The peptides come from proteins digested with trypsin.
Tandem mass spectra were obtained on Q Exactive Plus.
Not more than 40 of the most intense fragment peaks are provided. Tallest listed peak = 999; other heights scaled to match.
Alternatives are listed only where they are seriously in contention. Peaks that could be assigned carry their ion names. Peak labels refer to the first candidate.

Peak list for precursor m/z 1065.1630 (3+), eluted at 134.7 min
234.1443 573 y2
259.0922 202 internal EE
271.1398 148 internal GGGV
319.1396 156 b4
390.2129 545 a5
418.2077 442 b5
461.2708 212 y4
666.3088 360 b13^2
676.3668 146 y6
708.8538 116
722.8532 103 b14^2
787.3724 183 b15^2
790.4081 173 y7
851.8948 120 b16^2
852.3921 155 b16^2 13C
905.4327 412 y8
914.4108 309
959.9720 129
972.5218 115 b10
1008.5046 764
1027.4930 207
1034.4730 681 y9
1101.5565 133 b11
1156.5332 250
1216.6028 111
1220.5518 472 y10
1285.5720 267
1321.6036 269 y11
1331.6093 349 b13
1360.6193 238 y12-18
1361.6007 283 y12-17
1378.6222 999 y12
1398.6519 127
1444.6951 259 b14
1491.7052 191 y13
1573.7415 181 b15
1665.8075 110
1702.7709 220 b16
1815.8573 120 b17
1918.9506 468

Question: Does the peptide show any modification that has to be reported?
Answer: Nope.

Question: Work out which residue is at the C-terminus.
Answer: Residue: lysine (K).

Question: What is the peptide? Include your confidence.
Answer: FGGGVPTKDIEDDIEEIGTWEDNSQNISK
Confidence: almost certain
Other candidates: none

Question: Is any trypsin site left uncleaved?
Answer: Count: 1. Location: after K8.